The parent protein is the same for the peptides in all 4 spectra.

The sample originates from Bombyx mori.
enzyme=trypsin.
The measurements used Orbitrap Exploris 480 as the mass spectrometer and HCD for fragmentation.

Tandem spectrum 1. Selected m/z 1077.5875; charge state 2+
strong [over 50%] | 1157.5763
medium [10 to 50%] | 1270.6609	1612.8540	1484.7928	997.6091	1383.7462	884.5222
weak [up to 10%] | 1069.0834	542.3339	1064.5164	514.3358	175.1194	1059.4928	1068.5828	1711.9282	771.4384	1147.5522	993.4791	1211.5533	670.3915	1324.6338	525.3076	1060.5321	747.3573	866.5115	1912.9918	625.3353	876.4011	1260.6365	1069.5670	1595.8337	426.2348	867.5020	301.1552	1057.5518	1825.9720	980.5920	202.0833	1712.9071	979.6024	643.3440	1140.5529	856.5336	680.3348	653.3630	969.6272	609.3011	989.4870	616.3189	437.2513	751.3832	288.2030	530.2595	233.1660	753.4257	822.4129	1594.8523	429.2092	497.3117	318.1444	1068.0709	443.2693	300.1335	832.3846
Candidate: KISNVQTIIPALEMANQQR (prob. 99%)
Peak annotations: 175.1194 -> y1, 616.3189 -> y5, 747.3573 -> y6, 876.4011 -> y7, 989.4870 -> y8, 1060.5321 -> y9, 1157.5763 -> y10, 1270.6609 -> y11, 1383.7462 -> y12, 1484.7928 -> y13, 1612.8540 -> y14, 1711.9282 -> y15, 1825.9720 -> y16, 1912.9918 -> y17, 542.3339 -> b5, 670.3915 -> b6, 771.4384 -> b7, 884.5222 -> b8, 997.6091 -> b9, 1140.5529 -> y10-NH3, 1594.8523 -> y14-H2O, 1595.8337 -> y14-NH3, 426.2348 -> b4-NH3, 525.3076 -> b5-NH3, 653.3630 -> b6-NH3, 753.4257 -> b7-H2O, 866.5115 -> b8-H2O, 867.5020 -> b8-NH3, 979.6024 -> b9-H2O, 514.3358 -> a5, 856.5336 -> a8, 1068.5828 -> prec-H2O++, 1069.0834 -> prec-NH3++, 202.0833 -> internal-SN, 429.2092 -> internal-SNVQ

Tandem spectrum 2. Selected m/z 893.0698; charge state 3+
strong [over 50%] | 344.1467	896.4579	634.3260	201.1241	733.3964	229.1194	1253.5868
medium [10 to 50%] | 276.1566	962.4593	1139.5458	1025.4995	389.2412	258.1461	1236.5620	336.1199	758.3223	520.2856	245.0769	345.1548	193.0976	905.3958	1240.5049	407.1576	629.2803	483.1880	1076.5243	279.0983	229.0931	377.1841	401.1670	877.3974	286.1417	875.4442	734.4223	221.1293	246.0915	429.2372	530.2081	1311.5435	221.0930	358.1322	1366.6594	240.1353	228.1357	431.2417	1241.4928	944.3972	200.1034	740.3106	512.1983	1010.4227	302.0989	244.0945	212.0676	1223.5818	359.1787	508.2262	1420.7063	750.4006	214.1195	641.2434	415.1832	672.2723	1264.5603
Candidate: VEDLGDEFGYDALNNEYVNMIEK (prob. 99%)
Peak annotations: 276.1566 -> y2, 389.2412 -> y3, 520.2856 -> y4, 634.3260 -> y5, 733.3964 -> y6, 896.4579 -> y7, 1025.4995 -> y8, 1139.5458 -> y9, 1253.5868 -> y10, 229.1194 -> b2, 344.1467 -> b3, 629.2803 -> b6, 758.3223 -> b7, 905.3958 -> b8, 1240.5049 -> b11, 1311.5435 -> b12, 258.1461 -> y2-H2O, 1236.5620 -> y10-NH3, 740.3106 -> b7-H2O, 944.3972 -> b9-H2O, 201.1241 -> a2, 877.3974 -> a8, 193.0976 -> internal-GY-CO, 214.1195 -> internal-VN, 221.0930 -> internal-GY, 228.1357 -> internal-LN, 229.0931 -> internal-NN, 244.0945 -> internal-NE, 245.0769 -> internal-ED, 246.0915 -> internal-NM, 279.0983 -> internal-YD, 286.1417 -> internal-DLG, 302.0989 -> internal-GDE, 336.1199 -> internal-GYD, 359.1787 -> internal-NMI, 377.1841 -> internal-YVN, 401.1670 -> internal-DLGD, 407.1576 -> internal-NEY, 415.1832 -> internal-EDLG, 483.1880 -> internal-FGYD, 508.2262 -> internal-YVNM

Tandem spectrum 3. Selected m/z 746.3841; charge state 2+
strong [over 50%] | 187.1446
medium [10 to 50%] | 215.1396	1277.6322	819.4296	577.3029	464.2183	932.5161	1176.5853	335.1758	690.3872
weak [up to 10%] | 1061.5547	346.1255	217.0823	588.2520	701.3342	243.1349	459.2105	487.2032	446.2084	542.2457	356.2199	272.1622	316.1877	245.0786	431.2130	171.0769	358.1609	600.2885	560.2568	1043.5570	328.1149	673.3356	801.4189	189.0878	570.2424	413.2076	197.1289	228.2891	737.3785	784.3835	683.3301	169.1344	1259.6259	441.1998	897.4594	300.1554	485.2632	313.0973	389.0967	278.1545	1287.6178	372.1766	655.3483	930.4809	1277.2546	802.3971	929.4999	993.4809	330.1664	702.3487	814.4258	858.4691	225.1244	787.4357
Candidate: TLTDELEIIEGMK (prob. 99%)
Peak annotations: 278.1545 -> y2, 335.1758 -> y3, 464.2183 -> y4, 577.3029 -> y5, 690.3872 -> y6, 819.4296 -> y7, 932.5161 -> y8, 1061.5547 -> y9, 1176.5853 -> y10, 1277.6322 -> y11, 215.1396 -> b2, 316.1877 -> b3, 431.2130 -> b4, 560.2568 -> b5, 673.3356 -> b6, 446.2084 -> y4-H2O, 801.4189 -> y7-H2O, 1259.6259 -> y11-H2O, 197.1289 -> b2-H2O, 413.2076 -> b4-H2O, 542.2457 -> b5-H2O, 897.4594 -> b8-H2O, 187.1446 -> a2, 737.3785 -> prec-H2O++, 189.0878 -> internal-TD-CO, 217.0823 -> internal-TD, 225.1244 -> internal-EL-H2O, 243.1349 -> internal-EL, 245.0786 -> internal-DE, 300.1554 -> internal-IEG, 328.1149 -> internal-TDE-H2O, 330.1664 -> internal-LTD, 346.1255 -> internal-TDE, 356.2199 -> internal-LEI, 358.1609 -> internal-DEL, 372.1766 -> internal-ELE, 459.2105 -> internal-LTDE, 485.2632 -> internal-ELEI, 487.2032 -> internal-DELE

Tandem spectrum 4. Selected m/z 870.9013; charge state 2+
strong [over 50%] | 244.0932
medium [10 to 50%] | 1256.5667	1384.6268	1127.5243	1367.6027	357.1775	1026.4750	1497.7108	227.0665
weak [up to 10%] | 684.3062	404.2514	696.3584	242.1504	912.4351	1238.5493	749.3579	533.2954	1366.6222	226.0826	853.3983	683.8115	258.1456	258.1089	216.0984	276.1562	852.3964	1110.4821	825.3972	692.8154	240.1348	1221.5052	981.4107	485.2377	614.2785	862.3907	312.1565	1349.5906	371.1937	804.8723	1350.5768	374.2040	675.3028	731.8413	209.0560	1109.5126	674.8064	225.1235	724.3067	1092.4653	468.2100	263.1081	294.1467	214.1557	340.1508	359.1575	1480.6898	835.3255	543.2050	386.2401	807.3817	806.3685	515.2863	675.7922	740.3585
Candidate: DQIQETNSEYEKEK (prob. 99%)
Peak annotations: 276.1562 -> y2, 404.2514 -> y3, 533.2954 -> y4, 696.3584 -> y5, 825.3972 -> y6, 912.4351 -> y7, 1026.4750 -> y8, 1127.5243 -> y9, 1256.5667 -> y10, 1384.6268 -> y11, 692.8154 -> y11++, 1497.7108 -> y12, 749.3579 -> y12++, 244.0932 -> b2, 357.1775 -> b3, 485.2377 -> b4, 614.2785 -> b5, 258.1456 -> y2-H2O, 386.2401 -> y3-H2O, 515.2863 -> y4-H2O, 1109.5126 -> y9-H2O, 1238.5493 -> y10-H2O, 1366.6222 -> y11-H2O, 1367.6027 -> y11-NH3, 683.8115 -> y11-H2O++, 684.3062 -> y11-NH3++, 1480.6898 -> y12-NH3, 740.3585 -> y12-H2O++, 804.8723 -> y13-NH3++, 226.0826 -> b2-H2O, 227.0665 -> b2-NH3, 340.1508 -> b3-NH3, 468.2100 -> b4-NH3, 216.0984 -> a2, 862.3907 -> prec-NH3++, 214.1557 -> internal-QI-CO, 242.1504 -> internal-QI, 258.1089 -> internal-QE, 359.1575 -> internal-QET, 371.1937 -> internal-IQE

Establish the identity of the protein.
Heat shock protein 60 (101741707, A0A8R2AFV9).

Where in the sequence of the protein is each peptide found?
TLTDELEIIEGMK (204-216), KISNVQTIIPALEMANQQR (248-266), DQIQETNSEYEKEK (374-387), VEDLGDEFGYDALNNEYVNMIEK (492-514).

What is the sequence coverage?
Coverage by residue: 69 of 572 (12%).